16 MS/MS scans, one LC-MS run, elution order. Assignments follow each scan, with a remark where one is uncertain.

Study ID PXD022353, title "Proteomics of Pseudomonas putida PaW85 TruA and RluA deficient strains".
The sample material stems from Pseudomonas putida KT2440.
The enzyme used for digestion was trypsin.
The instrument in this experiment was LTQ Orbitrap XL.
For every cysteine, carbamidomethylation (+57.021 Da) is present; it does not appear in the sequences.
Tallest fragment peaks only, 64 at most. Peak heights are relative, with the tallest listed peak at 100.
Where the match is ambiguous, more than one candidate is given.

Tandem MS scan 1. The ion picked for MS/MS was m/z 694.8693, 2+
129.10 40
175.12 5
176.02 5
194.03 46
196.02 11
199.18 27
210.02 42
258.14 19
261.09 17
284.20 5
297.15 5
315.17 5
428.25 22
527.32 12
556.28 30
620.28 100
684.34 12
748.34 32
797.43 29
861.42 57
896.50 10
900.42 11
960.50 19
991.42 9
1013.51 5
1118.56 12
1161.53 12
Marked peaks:
mz,ion
175.12,y1 +R
620.28,y6
748.34,y7 +Q
861.42,y8 +I
960.50,y9 +V
1118.56,y11 +SA
428.25,b5
527.32,b6 +V
556.28,y6-CH4SO
684.34,y7-CH4SO
797.43,y8-CH4SO
1013.51,y10-H2O
129.10,a2
258.14,int GIS
284.20,int AVI
Sequence: VGISAVIQPGGSM[Oxidation]R as its M+1 isotope, good, 90%

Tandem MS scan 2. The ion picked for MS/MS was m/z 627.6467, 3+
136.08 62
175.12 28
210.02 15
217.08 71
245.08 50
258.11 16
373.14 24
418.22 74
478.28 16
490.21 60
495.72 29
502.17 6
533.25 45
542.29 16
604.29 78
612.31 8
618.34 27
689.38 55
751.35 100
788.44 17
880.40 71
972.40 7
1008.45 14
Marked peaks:
mz,ion
175.12,y1 +R
618.34,y5
689.38,y6 +A
788.44,y7 +V
490.21,b5
Sequence: AHSGHMATADLVACAIVR as its M+1 isotope, good, 90%

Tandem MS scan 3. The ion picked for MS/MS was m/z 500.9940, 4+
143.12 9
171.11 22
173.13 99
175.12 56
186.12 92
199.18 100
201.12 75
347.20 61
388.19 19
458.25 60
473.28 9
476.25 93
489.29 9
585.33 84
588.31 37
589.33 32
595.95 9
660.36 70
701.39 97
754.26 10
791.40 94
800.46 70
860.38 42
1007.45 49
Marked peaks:
mz,ion
175.12,y1 +R
347.20,y3 +TA
476.25,y4 +E
589.33,y5 +I
660.36,y6 +A
186.12,a2
Sequence: NVNGHDADEIKM[Oxidation]AIETAR as its M+1 isotope, fair, 80%

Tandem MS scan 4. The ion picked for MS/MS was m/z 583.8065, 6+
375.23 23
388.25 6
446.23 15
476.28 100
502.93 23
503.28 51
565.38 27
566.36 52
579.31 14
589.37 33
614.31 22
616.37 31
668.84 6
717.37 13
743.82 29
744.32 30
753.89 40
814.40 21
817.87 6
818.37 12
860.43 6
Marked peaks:
mz,ion
375.23,y3 +SLR
476.28,y4 +T
589.37,y5 +L
668.84,b11++
446.23,b11+++
753.89,b13++ +IG
502.93,b13+++
814.40,b22+++
616.37,b5-H2O
Sequence: QRVIHVYTHDSIGLGEDGPTHQPIEQLTSLR as its M+1 isotope, tentative, 60%

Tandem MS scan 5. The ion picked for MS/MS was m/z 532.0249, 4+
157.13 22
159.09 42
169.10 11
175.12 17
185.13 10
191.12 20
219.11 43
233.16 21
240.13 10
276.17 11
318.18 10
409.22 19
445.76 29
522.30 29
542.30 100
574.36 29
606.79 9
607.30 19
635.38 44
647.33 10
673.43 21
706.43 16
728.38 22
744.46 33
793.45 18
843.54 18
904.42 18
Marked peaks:
mz,ion
175.12,y1 +R
542.30,y5
728.38,y6 +W
607.30,y10++
647.33,y17+++
185.13,b2 +LA
157.13,a2
240.13,int APA
159.09,imm. W
Sequence: LAPAAMDKLGQYHWPGNVR as its M+1 isotope, good, 90%

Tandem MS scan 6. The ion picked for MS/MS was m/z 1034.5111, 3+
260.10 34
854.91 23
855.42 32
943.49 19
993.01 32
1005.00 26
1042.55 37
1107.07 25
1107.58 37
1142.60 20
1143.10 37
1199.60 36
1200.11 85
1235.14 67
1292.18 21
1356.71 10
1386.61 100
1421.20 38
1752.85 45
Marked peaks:
mz,ion
943.49,y8
1042.55,y9 +V
993.01,y20++
1107.07,y22++ +EV
1142.60,y23++ +A
1200.11,y24++ +N[Deamidated]
1292.18,y26++ +LA
1356.71,y27++ +E
1421.20,y28++ +E
260.10,b2 +MQ
1107.58,y22++ iso1
1143.10,y23++ iso1
Sequence: MQEELAN[Deamidated]AEVTGQSGGGLVSVVMTGRHDVK as its M+1 isotope, tentative, 45%; alternatively MQEELANAEVTGQSGGGLVSVVMTGRHDVK as its M+2 isotope, tentative, 40%

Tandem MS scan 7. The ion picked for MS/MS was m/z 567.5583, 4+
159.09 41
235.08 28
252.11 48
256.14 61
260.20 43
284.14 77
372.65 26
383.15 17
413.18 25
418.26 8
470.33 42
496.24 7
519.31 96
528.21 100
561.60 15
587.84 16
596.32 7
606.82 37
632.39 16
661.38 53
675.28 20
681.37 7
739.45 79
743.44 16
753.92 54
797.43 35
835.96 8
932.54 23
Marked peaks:
mz,ion
260.20,y2 +LK
470.33,y4 +PI
743.44,y6 +CL
835.96,y14++
252.11,b2 +NH
383.15,b3 +M
496.24,b4 +L
606.82,b11++
561.60,b14+++ +FYC
235.08,b2-NH3
Sequence: NHMLVGGIRPHFYCLPILK as its M+2 isotope, firm, 99%

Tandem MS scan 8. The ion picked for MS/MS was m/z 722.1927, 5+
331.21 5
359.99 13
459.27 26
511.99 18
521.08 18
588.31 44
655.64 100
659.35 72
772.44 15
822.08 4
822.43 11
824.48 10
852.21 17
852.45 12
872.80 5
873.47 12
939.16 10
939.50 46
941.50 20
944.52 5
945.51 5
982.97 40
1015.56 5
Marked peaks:
mz,ion
331.21,y3 +GVR
459.27,y4 +Q
588.31,y5 +E
659.35,y6 +A
772.44,y7 +L
873.47,y8 +T
944.52,y9 +A
1015.56,y10 +A
Sequence: SILSVFHPASPALPNKVLTHHDDIAATLAEQGVR as its M+2 isotope, tentative, 60%

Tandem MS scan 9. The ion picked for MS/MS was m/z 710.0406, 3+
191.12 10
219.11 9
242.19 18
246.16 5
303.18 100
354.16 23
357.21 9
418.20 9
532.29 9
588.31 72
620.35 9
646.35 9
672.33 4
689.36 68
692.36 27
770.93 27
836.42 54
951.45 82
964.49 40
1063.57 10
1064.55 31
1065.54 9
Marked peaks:
mz,ion
303.18,y2 +QR
418.20,y3 +D
588.31,y5 +GL
689.36,y6 +T
836.42,y7 +F
951.45,y8 +D
242.19,b2 +IK
1063.57,b9
532.29,b9++
646.35,b11++ +LD
672.33,y6-NH3
Sequence: IKKPMNFGFLDFTGLDQR as its M+1 isotope, good, 90%

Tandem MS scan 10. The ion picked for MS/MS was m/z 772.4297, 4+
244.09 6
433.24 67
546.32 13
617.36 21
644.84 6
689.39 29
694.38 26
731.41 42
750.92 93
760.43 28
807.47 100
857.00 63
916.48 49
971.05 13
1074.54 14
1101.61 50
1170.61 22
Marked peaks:
mz,ion
433.24,y4
546.32,y5 +I
617.36,y6 +A
731.41,y7 +N
916.48,y9 +GQ
1074.54,y11 +GT
644.84,b12++
694.38,b13++ +V
750.92,b14++ +L
807.47,b15++ +L
857.00,b16++ +V
971.05,b18++ +LD
244.09,int DAG
Sequence: VIGKLDVEAPHEVLLVLDAGTGQNAISQAK as its M+1 isotope, good, 90%

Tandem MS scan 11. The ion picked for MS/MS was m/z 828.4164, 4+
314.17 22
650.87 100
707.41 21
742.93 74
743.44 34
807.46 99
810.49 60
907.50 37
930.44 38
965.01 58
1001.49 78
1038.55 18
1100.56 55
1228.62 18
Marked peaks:
mz,ion
650.87,y13++
707.41,y14++ +L
742.93,y15++ +A
807.46,y16++ +E
907.50,y18++ +SL
965.01,y19++ +D
1038.55,y20++ +F
930.44,b8
314.17,int LEA
Sequence: EDPRDAFVSN[Deamidated]TFDSLEALPAGSIVGTSSLRR as its M+2 isotope, tentative, 60%; alternatively EDPRDAFVSNTFDSLEALPAGSIVGTSSLRR as its M+3 isotope, speculative, 30%

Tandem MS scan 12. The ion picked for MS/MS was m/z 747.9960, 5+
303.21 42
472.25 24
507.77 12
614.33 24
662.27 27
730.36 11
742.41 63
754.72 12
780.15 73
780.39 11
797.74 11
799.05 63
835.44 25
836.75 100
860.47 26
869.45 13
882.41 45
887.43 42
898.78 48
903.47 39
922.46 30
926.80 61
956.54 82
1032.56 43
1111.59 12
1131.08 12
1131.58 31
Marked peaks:
mz,ion
742.41,y6
956.54,y8 +TL
903.47,y16++
1131.08,y21++
860.47,b7
1032.56,b9 +TA
1111.59,b31+++
730.36,b6-NH3
472.25,b8-H2O++
507.77,b9-H2O++
1131.58,y21++ iso1
Sequence: RYAELNLTAVTLEGDAVLHTGFGNHVTLPIEVER as its M+1 isotope, tentative, 40%; alternatively RYAELNLTAVTLEGDAVLHTGFGN[Deamidated]HVTLPIEVER, speculative, 20%

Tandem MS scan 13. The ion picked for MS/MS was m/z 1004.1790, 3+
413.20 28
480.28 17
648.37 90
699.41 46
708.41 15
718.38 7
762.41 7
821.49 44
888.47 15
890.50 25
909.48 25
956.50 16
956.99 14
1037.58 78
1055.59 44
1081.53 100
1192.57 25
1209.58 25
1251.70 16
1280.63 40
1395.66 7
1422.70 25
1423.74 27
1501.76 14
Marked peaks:
mz,ion
480.28,y4
648.37,y6 +PA
762.41,y7 +N
909.48,y8 +F
1081.53,y10 +GD
1209.58,y11 +Q
1280.63,y12 +A
708.41,b7
821.49,b8 +L
1055.59,b10 +SF
1251.70,b12 +PV
1192.57,y11-NH3
890.50,b9-H2O
1037.58,b10-H2O
1422.70,b27-H2O++
413.20,int PVTD
Sequence: SILSHGLLSFPVTDFNAQGDFNPAGYIK as its M+2 isotope, fair, 80%; alternatively SILSHGLLSFPVTDFN[Deamidated]AQGDFNPAGYIK as its M+1 isotope, speculative, 5%

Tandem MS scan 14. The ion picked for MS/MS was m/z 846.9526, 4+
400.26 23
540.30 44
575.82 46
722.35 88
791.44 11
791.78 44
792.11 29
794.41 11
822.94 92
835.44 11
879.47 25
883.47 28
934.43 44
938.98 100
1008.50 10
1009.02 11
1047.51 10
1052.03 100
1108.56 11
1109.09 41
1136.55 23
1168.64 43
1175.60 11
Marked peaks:
mz,ion
400.26,y3 +KPR
822.94,y14++
879.47,y15++ +L
1052.03,y18++ +SEE
883.47,b9
1168.64,b12 +LTA
540.30,b11-H2O++
575.82,b12-H2O++
Sequence: GVSRPTVADLTAISEELGVSTAYFYKLDKPR as its M+1 isotope, tentative, 60%

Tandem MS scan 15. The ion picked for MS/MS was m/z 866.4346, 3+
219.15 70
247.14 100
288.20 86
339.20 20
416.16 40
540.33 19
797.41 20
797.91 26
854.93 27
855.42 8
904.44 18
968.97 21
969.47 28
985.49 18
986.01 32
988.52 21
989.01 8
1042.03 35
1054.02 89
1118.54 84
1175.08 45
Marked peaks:
mz,ion
288.20,y2 +IR
797.41,y13++
904.44,y15++ +VD
968.97,y16++ +E
1054.02,y18++ +GL
1118.54,y19++ +E
1175.08,y20++ +I
247.14,b2 +VF
219.15,a2
797.91,y13++ iso1
969.47,y16++ iso1
Sequence: VFIEGLEVDTVIGAYDWERDIR as its M+2 isotope, good, 90%

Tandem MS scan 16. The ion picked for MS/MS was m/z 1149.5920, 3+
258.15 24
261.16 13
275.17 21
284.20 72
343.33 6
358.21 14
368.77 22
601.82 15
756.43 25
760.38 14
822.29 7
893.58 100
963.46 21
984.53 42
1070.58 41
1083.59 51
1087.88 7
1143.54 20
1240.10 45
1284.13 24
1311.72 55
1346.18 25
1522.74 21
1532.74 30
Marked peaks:
mz,ion
358.21,y3 +NPK
756.43,y7
984.53,y9 +VE
1083.59,y10 +V
1311.72,y12 +DI
Sequence: MAEALNAIRPTLSYGDFANVDIVVEAVVENPK as its M+1 isotope, tentative, 50%; alternatively MAEALN[Deamidated]AIRPTLSYGDFANVDIVVEAVVENPK, speculative, 5%